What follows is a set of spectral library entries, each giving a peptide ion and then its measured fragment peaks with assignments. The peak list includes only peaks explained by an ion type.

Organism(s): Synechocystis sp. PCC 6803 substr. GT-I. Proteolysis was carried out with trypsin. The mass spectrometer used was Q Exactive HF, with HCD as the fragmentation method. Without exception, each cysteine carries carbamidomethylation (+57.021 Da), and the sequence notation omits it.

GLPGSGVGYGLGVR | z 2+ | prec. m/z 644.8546
127.0869:10 [internal PG-CO], 143.1181:17 [a2+], 155.0816:18 [internal PG], 171.1128:7 [b2+], 175.1191:10 [y1+], 214.1190:18 [internal GVG],
242.1138:12 [internal PGS], 268.1671:2 [b3+], 299.1355:12 [internal PGSG], 327.2052:2 [internal GLGV], 331.2094:3 [y3+], 398.2032:16 [internal PGSGV],
501.3131:12 [y5+], 550.2997:3 [b7-H2O+], 550.7965:21 [y12-H2O++], 559.8019:100 [y12++], 721.3992:46 [y7+], 820.4658:10 [y8+],
877.4899:21 [y9+], 964.5251:20 [y10+], 1021.5436:23 [y11+], 1118.5942:12 [y12+], 1119.6013:12 [y12+ M+1]
Estimated confidence: 99%

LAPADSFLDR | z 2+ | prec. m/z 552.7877
86.0970:90 [imm L/I], 120.0809:18 [imm F], 141.1023:28 [internal AP-CO], 157.1335:21 [a2+], 169.0973:26 [internal AP], 175.1191:16 [y1+],
185.1281:11 [b2+], 284.1244:12 [internal PAD], 290.1446:3 [y2+], 403.2300:3 [y3+], 460.7274:100 [y8++], 550.2996:4 [y4+],
637.3313:20 [y5+], 752.3562:39 [y6+], 823.3945:44 [y7+], 920.4470:30 [y8+]
Estimated confidence: 99%

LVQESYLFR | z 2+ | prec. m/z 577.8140
84.0450:14 [imm E-H2O], 86.0970:100 [imm L/I], 101.0715:22 [imm Q], 120.0810:17 [imm F], 136.0759:26 [imm Y], 175.1190:12 [y1+],
185.1651:67 [a2+], 213.1599:20 [b2+], 223.1077:3 [internal SY-CO], 228.1343:6 [internal VQ], 240.0973:2 [internal QE-H2O], 249.1594:3 [internal YL-CO],
251.1032:2 [internal SY], 258.1080:5 [internal QE], 277.1547:2 [internal YL], 305.1609:3 [y2-NH3+], 322.1876:14 [y2+], 341.2189:7 [b3+],
435.2711:14 [y3+], 462.7327:31 [y7-H2O++], 598.3347:6 [y4+], 685.3687:29 [y5+], 814.4100:33 [y6+], 924.4585:6 [y7-H2O+],
925.4468:16 [y7-NH3+], 942.4685:60 [y7+], 1041.5363:3 [y8+]
Estimated confidence: 99%

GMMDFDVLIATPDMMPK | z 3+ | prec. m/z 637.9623
147.1128:10 [y1+], 161.0744:73 [a2+], 189.0692:39 [b2+], 226.1549:14 [y2-H2O+], 244.1657:77 [y2+], 328.1871:14 [internal DVL],
344.1275:41 [internal PDM], 359.6668:43 [y6++], 362.1719:16 [internal FDV], 375.2061:23 [y3+], 378.1305:34 [internal DFD], 435.1371:8 [b4+],
436.7039:8 [y8-H2O++], 445.1759:8 [internal TPDM], 475.1688:15 [internal PDMM], 475.2551:7 [internal FDVL], 477.1988:23 [internal DFDV], 506.2473:23 [y4+],
509.1702:25 [internal MDFD], 621.2748:13 [y5+], 697.2335:13 [b6+], 718.3262:100 [y6+], 796.3014:26 [b7+], 819.3738:54 [y7+],
872.4014:33 [y8-H2O+], 890.4111:86 [y8+], 909.3845:18 [b8+], 985.4853:20 [y9-H2O+], 1003.4955:42 [y9+], 1098.5717:16 [y10-H2O+],
1116.5823:21 [y10+]
Estimated confidence: 99%

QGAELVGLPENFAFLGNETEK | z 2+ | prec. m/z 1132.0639
183.1494:7 [internal LP-CO], 186.0872:2 [b2+], 201.0874:6 [internal AE], 211.1447:7 [internal LP], 243.1340:3 [internal EL], 257.1247:6 [b3+],
258.1090:7 [internal GAE], 314.1723:5 [internal AEL], 341.1455:3 [internal PEN], 342.2025:2 [internal ELV], 368.1576:7 [b4-H2O+], 369.1392:18 [b4-NH3+],
371.1934:7 [internal GAEL], 386.1668:11 [b4+], 454.2296:10 [internal LPEN], 471.2590:6 [a5+], 481.2414:5 [b5-H2O+], 482.2240:16 [b5-NH3+],
499.2518:9 [b5+], 570.3266:3 [a6+], 580.3116:5 [b6-H2O+], 581.2964:8 [b6-NH3+], 598.3213:7 [b6+], 620.2863:8 [y5+],
637.3335:2 [b7-H2O+], 638.3154:10 [b7-NH3+], 655.3435:6 [b7+], 677.3104:22 [y6+], 748.3633:9 [y13++], 750.4163:5 [b8-H2O+],
768.4263:8 [b8+], 790.3945:15 [y7+], 937.4597:12 [y8+], 1008.5014:10 [y9+], 1123.0627:6 [prec-H2O++], 1155.5730:5 [y10+],
1269.6154:7 [y11+], 1398.6677:2 [y12+], 1477.7050:3 [y13-H2O+], 1495.7080:100 [y13+], 1608.7928:7 [y14+], 1609.7977:8 [y14+ M+1],
1665.8132:46 [y15+], 1764.8835:12 [y16+], 1877.9666:3 [y17+]
Estimated confidence: 99%